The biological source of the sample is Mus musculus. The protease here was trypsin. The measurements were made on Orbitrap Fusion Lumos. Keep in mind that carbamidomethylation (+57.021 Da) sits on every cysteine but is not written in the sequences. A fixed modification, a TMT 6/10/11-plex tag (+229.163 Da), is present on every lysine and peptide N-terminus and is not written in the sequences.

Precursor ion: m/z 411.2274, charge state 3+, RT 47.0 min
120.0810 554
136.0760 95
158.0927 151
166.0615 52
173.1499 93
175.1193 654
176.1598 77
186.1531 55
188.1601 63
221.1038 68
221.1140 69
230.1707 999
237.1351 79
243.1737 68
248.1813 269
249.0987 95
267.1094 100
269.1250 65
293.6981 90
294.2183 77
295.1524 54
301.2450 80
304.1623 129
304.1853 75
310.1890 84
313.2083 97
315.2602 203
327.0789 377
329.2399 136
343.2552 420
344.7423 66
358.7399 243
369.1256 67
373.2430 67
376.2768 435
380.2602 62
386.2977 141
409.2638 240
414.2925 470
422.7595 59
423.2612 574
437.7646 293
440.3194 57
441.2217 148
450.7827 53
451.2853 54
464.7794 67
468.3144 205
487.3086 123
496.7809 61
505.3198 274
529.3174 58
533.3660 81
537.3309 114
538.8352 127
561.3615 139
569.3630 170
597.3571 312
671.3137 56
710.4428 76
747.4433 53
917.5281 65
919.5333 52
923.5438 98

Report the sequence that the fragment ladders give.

At charge 3+, a precursor m/z of 411.2274 gives a neutral mass of 1230.660 Da.

y ions in order from the C-terminus, measured from water plus a proton (19.018):
y1 175.1193: +156.1015 = R
y2 304.1623: +129.0430 = E
y3 441.2217: +137.0594 = H
y5 671.3137: +230.0920 = possibly E + T, or M + V (order not shown)
Final y -> MH+: 560.35 = a gap, not read here

From a start of one proton (1.007), the b ions read from the N-terminal end:
b1 343.2552: +342.2479 = L/I with the terminal +229.16
b2 414.2925: +71.0373 = A
b3 561.3615: +147.0690 = F

Sequence with mass gaps: LAF(230.0920 Da)HER. Mass does not tell L from I, so L stands for either.

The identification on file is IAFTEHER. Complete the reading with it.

230.0920: TE, 230.090 by calculation
Whole peptide: calculated 1230.656 Da, measured 1230.660.

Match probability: 99%
Identified fragments:
  120.08 imm. F
  158.09 y(1)-NH3
  175.12 y(1)
  221.11 y(3)++
  230.17 intact tag
  304.16 y(2)
  315.26 a(1)
  343.26 b(1)
  386.30 a(2)
  414.29 b(2)
  441.22 y(3)
  533.37 a(3)
  561.36 b(3)
  671.31 y(5)